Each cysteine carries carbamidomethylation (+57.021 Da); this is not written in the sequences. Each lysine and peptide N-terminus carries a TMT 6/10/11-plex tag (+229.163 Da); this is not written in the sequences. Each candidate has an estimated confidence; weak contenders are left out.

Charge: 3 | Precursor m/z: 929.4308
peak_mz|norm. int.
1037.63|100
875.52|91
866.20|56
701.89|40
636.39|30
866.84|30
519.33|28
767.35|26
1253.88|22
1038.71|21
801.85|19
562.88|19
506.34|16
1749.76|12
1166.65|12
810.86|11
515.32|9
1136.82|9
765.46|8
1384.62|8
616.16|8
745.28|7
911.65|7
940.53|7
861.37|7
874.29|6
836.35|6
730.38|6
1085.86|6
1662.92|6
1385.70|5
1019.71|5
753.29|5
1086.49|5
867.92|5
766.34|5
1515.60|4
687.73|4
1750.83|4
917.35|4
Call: CEPEEHLFMMSEPPLNTPENR
Certainty: confident
Other possibilities: nothing close
Mods: only the fixed ones
Molecular formula: C116[13C]4H185N30[15N]O39S3
Calculated mass: 2785.2713 Da
Error: -0.2 ppm
Species: Paratrimastix pyriformis
Neutral mass: 2785.271 Da
Marked peaks: b6²⁺ (506.34), y4 (515.32), b2 (519.33), b7²⁺ (562.88), b8²⁺ (636.39), b9²⁺ (701.89), y6 (730.38), b4 (745.28), b10²⁺ (767.35), b11-H2O²⁺ (801.85), b11²⁺ (810.86), b12-H2O²⁺ or b12-NH3²⁺ (866.84), b5 (874.29), b12²⁺ (875.52), y8 (940.53), y9-H2O (1019.71), y9 (1037.63), y9 isotope (1038.71), b17²⁺ (1136.82), y10 (1166.65), y12 or b9-H2O (1384.62), y14 (1662.92), b12 (1749.76), b12 isotope (1750.83)

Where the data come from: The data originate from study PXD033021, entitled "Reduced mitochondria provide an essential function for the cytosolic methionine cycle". The sample is from Paratrimastix pyriformis. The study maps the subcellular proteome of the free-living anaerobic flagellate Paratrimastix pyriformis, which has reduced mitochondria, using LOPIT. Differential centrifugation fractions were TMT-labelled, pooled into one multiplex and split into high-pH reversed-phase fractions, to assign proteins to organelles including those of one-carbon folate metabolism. Sample details: material: cells; tmt channels: differential centrifugation subcellular fractions (LOPIT). The digest was prepared with trypsin. Which instrument and fragmentation? Orbitrap Fusion and CID. The fragment scans are low resolution (about ±0.5 m/z).